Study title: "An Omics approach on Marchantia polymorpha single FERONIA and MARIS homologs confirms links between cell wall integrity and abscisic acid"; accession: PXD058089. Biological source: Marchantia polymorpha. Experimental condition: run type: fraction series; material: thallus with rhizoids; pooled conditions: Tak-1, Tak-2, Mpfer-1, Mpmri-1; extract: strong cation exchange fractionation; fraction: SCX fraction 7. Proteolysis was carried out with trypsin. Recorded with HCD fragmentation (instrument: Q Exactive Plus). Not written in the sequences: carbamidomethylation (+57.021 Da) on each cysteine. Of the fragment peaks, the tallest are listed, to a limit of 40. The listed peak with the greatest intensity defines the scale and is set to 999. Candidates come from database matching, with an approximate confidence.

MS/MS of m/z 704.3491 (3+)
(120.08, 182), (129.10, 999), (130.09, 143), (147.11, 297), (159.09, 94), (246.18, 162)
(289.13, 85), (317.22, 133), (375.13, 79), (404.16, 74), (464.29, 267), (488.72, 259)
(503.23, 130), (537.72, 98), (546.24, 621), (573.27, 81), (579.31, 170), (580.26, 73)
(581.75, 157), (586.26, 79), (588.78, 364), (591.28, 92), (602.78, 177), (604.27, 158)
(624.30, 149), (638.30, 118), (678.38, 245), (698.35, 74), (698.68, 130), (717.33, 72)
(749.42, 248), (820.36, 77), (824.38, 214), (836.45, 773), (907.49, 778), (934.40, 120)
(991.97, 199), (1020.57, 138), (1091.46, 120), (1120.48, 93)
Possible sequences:
1. KCDVTKEDDIASAVDFAVK	very strong
PTMs: only the fixed ones; Monoisotopic mass: 2110.0252 Da; Bond coverage: 16 of 18; From protein: Uncharacterized protein (AXG93_1953s1440, A0A176VQJ9); Location: 97-115; Precursor neutral mass: 2110.025 Da; Residues the ladder does not order: K6-D8
Fragment assignments:
ion	m/z
Imm-F	120.08
y1-H2O	129.10
y1-NH3	130.09
y1	147.11
y2	246.18
b2	289.13
y3	317.22
int. CDV	375.13
b3	404.16
y4	464.29
b8²⁺	488.72
b4	503.23
b9-NH3²⁺	537.72
b9²⁺	546.24
y5	579.31
b5-H2O	586.26
b10²⁺	602.78
b5	604.27
b11²⁺	638.30
y6	678.38
precursor-H2O³⁺	698.35
precursor-NH3³⁺	698.68
b13²⁺	717.33
y7	749.42
b15²⁺	824.38
y8	836.45
y9	907.49
y18²⁺	991.97
y10	1020.57
b9	1091.46